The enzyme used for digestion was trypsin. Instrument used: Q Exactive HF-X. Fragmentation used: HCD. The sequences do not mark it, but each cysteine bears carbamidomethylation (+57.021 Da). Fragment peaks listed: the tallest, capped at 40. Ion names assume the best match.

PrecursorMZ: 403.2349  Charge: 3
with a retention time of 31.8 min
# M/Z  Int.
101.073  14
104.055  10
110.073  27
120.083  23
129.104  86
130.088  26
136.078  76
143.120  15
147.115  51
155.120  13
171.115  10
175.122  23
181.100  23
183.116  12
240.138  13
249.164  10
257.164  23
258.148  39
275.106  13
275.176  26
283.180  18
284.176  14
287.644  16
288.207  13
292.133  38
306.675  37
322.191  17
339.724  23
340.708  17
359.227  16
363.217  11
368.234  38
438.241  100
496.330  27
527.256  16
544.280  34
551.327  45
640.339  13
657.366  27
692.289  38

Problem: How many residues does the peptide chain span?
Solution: Residues: 10.

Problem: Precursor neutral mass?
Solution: Neutral mass = 3 × (m/z − 1.00728) = 1206.683 Da.

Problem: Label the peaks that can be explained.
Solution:
147.12: y1 +K
275.18: y2 +Q
438.24: y3 +Y
551.33: y4 +L
544.28: b5
657.37: b6 +L
129.10: y1-H2O
130.09: y1-NH3
257.16: y2-H2O
258.15: y2-NH3
527.26: b5-NH3
640.34: b6-NH3
292.13: YQ internal
101.07: imm(Q)
136.08: imm(Y)

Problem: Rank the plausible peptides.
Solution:
1. VKDSNLLYQK	0.99

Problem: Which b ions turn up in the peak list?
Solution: b5 and b6.